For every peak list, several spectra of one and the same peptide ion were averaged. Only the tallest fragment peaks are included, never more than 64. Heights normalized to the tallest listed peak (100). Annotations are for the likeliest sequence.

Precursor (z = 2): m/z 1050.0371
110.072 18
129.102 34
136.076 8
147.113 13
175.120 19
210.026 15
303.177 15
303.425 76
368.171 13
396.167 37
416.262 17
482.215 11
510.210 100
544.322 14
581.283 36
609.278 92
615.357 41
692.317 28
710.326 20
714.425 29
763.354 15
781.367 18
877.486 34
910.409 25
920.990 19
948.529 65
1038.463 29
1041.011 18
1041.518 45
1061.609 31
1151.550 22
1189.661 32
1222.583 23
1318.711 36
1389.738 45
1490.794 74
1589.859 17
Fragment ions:
ion	m/z
y1	175.12
y2	303.18
y3	416.26
y4	544.32
y5	615.36
y6	714.43
y7	877.49
y8	948.53
y9	1061.61
y10	1189.66
y11	1318.71
y12	1389.74
y13	1490.79
y14	1589.86
y16(2+)	920.99
b3	396.17
b4	510.21
b5	609.28
b6	710.33
b7	781.37
b8	910.41
b9	1038.46
b10	1151.55
b11	1222.58
b6-H2O	692.32
b7-H2O	763.35
a3	368.17
a4	482.22
a5	581.28
p-NH3(2+)	1041.52
Imm-H	110.07
Imm-Y	136.08
Assignment: Q(-17.03)FHNVTAEQIAYVAQLQR
P(correct): 99%
Also possible: none found
Mods: cyclisation to pyroglutamate on Q1; Formula: C94H143N27O28; Theoretical neutral mass: 2098.0596 Da; Order not fixed by the main ion series: Q1-F2

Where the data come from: The sample was prepared from Escherichia coli. Precursors were fragmented using HCD.